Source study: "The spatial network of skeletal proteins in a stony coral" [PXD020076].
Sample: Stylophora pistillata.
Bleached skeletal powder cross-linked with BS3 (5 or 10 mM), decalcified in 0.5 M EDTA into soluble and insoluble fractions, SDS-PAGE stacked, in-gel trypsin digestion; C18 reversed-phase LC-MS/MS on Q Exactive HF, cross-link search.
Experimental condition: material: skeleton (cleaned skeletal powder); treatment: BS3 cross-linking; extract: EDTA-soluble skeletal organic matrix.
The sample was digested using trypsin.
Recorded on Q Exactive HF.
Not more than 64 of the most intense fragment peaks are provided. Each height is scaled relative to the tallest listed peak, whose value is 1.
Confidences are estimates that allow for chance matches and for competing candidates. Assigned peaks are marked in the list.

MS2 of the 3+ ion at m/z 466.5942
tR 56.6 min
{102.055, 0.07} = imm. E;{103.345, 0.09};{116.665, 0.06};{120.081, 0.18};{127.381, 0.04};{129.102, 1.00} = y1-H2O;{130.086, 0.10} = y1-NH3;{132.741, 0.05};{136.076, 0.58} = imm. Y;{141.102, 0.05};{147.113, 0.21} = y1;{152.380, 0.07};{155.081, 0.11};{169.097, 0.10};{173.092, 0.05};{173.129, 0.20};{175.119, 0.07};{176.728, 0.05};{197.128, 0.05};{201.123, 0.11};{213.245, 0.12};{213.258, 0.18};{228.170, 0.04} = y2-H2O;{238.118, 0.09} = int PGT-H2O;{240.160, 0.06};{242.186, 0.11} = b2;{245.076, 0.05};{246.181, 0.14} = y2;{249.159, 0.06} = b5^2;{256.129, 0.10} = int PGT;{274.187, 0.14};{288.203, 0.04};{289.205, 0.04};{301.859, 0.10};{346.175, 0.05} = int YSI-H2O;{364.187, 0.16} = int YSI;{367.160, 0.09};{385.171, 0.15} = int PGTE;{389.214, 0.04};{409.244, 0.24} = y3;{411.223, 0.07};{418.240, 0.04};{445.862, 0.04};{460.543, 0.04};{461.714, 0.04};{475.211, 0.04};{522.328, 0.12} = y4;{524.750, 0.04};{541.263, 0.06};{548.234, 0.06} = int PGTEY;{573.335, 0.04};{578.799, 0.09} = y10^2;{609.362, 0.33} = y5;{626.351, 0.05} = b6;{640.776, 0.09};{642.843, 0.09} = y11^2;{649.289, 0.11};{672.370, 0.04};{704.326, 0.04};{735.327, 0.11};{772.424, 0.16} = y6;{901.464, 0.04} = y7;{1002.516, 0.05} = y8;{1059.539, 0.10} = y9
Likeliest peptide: LKPGTEYSIYVK
Match probability: 99%
Not ruled out: none found
PTMs: none | Precursor error: +0.4 ppm | Explained intensity: 59% | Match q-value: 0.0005 | Measured neutral mass: 1396.761 Da